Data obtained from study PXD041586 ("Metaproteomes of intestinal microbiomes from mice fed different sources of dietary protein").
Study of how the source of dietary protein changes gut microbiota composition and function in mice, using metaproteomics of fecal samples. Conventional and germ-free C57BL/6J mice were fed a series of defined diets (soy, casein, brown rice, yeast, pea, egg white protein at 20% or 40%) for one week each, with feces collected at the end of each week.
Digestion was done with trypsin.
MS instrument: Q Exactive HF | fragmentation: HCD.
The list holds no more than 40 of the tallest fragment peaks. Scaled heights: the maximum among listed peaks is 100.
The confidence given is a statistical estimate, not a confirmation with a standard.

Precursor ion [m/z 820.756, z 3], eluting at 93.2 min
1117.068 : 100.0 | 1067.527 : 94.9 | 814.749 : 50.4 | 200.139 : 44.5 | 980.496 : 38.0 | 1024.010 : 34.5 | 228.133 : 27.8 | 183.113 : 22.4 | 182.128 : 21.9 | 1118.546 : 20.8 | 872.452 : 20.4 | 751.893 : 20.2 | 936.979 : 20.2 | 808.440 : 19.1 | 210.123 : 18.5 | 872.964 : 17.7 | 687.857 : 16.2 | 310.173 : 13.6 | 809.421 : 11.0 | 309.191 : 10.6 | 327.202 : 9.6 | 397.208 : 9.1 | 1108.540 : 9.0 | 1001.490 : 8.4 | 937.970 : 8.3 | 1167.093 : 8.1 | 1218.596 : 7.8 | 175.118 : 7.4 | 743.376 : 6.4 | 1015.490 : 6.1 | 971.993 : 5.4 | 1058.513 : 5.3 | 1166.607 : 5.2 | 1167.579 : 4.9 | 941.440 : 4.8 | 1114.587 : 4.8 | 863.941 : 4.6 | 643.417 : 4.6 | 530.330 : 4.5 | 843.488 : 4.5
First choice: QVVSSSEQLQSC[Carbamidomethyl]QAEIIELRR, probability 0.99
Mods: carbamidomethylation on C12; Formula: C101H174N32O37S; Calculated mass: 2459.2438 Da; Matched intensity: 80%; Bond coverage: 11 of 20; Observed mass: 2459.246 Da; Order not fixed by the main ion series: S11-R20
Assigned peaks:
1117.068 : 100.0 y19 2+ | 1067.527 : 94.9 y18 2+ | 814.749 : 50.4 parent-H2O 3+ | 200.139 : 44.5 a2 | 980.496 : 38.0 y16 2+ | 1024.010 : 34.5 y17 2+ | 228.133 : 27.8 b2 | 183.113 : 22.4 n/a | 182.128 : 21.9 n/a | 1118.546 : 20.8 n/a | 872.452 : 20.4 y14 2+ | 751.893 : 20.2 y12 2+ | 936.979 : 20.2 y15 2+ | 808.440 : 19.1 y13 2+ | 210.123 : 18.5 b2-H2O | 872.964 : 17.7 n/a | 687.857 : 16.2 y11 2+ | 310.173 : 13.6 b3-NH3 | 809.421 : 11.0 n/a | 309.191 : 10.6 b3-H2O | 327.202 : 9.6 b3 | 397.208 : 9.1 b4-NH3 | 1108.540 : 9.0 y19-NH3 2+ | 1001.490 : 8.4 n/a | 937.970 : 8.3 n/a | 1167.093 : 8.1 n/a | 1218.596 : 7.8 n/a | 175.118 : 7.4 y1 | 743.376 : 6.4 y12-NH3 2+ | 1015.490 : 6.1 y17-NH3 2+ | 971.993 : 5.4 y16-NH3 2+ | 1058.513 : 5.3 y18-H2O 2+ | 1166.607 : 5.2 y20 2+ | 1167.579 : 4.9 n/a | 941.440 : 4.8 b9-NH3 | 1114.587 : 4.8 n/a | 863.941 : 4.6 y14-NH3 2+ | 643.417 : 4.6 n/a | 530.330 : 4.5 n/a | 843.488 : 4.5 n/a